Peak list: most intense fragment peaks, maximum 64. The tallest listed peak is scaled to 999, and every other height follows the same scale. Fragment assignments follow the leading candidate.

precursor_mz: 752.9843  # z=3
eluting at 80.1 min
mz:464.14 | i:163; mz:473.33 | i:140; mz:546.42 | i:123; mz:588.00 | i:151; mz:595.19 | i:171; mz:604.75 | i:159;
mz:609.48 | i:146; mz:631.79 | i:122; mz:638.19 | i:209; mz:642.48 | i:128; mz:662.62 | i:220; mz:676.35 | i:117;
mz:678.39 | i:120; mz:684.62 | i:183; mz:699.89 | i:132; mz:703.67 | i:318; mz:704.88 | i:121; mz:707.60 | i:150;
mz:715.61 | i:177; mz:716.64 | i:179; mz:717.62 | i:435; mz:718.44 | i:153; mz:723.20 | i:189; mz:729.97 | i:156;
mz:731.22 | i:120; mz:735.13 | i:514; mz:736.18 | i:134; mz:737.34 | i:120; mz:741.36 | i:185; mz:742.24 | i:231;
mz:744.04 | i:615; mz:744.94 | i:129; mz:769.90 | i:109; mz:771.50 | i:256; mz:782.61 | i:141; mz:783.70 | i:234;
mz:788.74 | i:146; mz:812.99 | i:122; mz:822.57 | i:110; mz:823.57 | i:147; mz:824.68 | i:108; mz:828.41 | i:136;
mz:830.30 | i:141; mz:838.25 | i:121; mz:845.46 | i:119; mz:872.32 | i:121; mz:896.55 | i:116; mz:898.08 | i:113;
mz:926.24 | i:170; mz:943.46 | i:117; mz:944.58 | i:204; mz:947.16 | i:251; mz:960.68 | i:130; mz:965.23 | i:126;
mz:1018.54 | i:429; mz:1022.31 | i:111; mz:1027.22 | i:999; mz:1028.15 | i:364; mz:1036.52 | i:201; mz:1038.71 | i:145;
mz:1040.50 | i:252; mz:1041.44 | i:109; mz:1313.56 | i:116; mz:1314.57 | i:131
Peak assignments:
1027.22 → b18(2+)
1040.50 → y8
947.16 → b17(2+)
944.58 → b9
609.48 → b11(2+)
1314.57 → b12
546.42 → b4
845.46 → b8
943.46 → y7
1313.56 → y10
896.55 → b16(2+)
1041.44 → y8+i
Ranking: {"C[Carbamidomethyl]KEQGGQGVC[Carbamidomethyl]LPNYEATC[Carbamidomethyl]W": "good, 90%"}
Elemental formula: C94H141N27O32S3
Error: -3.9 ppm
Share of listed intensity explained: 22%
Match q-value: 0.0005
Species: Homo sapiens
Neutral mass: 2255.931 Da
Cleavage: one end was not made by the enzyme

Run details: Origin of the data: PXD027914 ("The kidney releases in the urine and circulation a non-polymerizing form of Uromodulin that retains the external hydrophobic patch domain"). Species of origin: Homo sapiens. Sample details: method: Orbitrap Fusion Lumos, chymotrypsin digest, CID. The sample was digested using chymotrypsin. Fragmentation | CID. The fragment scans are low resolution (about ±0.5 m/z).